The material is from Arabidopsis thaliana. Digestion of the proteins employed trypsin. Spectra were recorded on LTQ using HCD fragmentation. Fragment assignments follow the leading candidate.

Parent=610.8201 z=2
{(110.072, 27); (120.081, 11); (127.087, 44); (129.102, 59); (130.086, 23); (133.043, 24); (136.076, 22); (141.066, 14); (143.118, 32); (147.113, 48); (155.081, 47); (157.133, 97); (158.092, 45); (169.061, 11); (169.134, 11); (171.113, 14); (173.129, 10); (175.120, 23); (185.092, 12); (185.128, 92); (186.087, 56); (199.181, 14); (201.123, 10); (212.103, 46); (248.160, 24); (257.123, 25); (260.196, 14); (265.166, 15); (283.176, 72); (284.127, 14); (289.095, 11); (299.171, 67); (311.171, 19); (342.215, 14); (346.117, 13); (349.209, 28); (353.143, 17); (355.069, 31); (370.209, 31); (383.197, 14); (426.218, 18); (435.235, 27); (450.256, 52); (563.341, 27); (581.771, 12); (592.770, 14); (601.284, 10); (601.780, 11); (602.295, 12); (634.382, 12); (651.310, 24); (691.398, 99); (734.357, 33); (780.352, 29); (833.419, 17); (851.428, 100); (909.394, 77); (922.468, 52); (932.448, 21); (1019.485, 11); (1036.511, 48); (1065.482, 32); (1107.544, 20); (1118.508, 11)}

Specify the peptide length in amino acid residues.
Its length is 12 residues.

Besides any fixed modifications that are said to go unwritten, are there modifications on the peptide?
Yes. Modification list: carbamidomethylation on C5.

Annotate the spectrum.
129.102,y1-H2O
130.086,y1-NH3
133.043,imm. C(cam)
147.113,y1
157.133,a2
158.092,internal AN-CO
185.128,b2
186.087,internal AN
248.160,y2
257.123,internal ANA
289.095,internal AC(+57.02)G
299.171,b3
342.215,a4
346.117,internal NAC(+57.02)
349.209,y3
370.209,b4
426.218,y8++
450.256,y4
563.341,y5
634.382,y6
691.398,y7
833.419,y8-H2O
851.428,y8
922.468,y9
1019.485,y10-NH3
1036.511,y10
1107.544,y11

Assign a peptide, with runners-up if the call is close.
LANAC(+57.02)GAITTTK
Chance of being right: 0.85
Next best: IANAC(+57.02)GAITTTK (0.10)
Mass alone cannot separate the I and L versions.

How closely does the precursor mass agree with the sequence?
Theoretical m/z 610.8188; mass error +2.1 ppm.

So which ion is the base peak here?
That's y8 at m/z 851.428, in other words the last 8 residues (CGAITTTK), charge 1+.

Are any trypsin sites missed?
Count: 0.